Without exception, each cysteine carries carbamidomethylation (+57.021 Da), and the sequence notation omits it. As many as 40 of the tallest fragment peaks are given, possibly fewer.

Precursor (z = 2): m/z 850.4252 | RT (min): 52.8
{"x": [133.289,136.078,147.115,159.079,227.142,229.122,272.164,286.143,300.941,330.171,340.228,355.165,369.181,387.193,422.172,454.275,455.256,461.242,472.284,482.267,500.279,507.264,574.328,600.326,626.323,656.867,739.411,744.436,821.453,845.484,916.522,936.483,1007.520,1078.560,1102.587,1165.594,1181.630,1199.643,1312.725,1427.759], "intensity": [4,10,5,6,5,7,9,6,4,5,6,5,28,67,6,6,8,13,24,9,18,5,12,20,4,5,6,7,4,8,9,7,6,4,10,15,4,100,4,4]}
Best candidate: YSNGISAAN[+0.9840]GFDIEIK
How sure: good, 90%
Elemental formula: C75H114N18O27
Theoretical neutral mass: 1698.8101 Da
Mass error: +15.1 ppm
Backbone bonds with an ion: 7 of 15
Protein's organism: Brochothrix thermosphacta
Measured neutral mass: 1698.836 Da
Order taken from the database: Y1-G4, G10-I15
Identified fragments: y1 = 147.115, y7 = 821.453, y8 = 936.483, y9 = 1007.520, y10 = 1078.560, y11 = 1165.594, b4 = 422.172, imm Y = 136.078

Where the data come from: Experimental condition: material: bacterial cells; medium: meat simulation medium; time: exponential growth phase. Proteins were cut into peptides with trypsin. Which instrument and fragmentation? Q Exactive HF-X and HCD.